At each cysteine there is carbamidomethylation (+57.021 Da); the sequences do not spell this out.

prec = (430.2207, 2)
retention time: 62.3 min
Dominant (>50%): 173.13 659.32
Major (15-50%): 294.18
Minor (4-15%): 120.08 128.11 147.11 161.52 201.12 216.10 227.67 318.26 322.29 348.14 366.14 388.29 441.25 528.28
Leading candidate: SIMSFFK
ID confidence: 0.99
PTMs: none
Formula: C41H62N8O10S
Matched intensity: 85%
Bonds covered: 5 of 6
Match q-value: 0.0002
Specificity: one end was not made by the enzyme
Identified fragments: a2 173.13, y5 659.32, y2 294.18, b2 201.12, immonium F 120.08, y4 528.28, int. MSF-H2O 348.14, y1 147.11, int. MSF 366.14, y3 441.25

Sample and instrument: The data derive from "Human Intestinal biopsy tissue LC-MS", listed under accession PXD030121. Derived from Homo sapiens. Experimental condition: material: colon biopsy tissue; clinical group: severe ulcerative colitis; treatment: none (no infliximab history). Enzymatic digestion was performed using trypsin. The mass spectrometer used was Orbitrap Exploris 480, with HCD as the fragmentation method.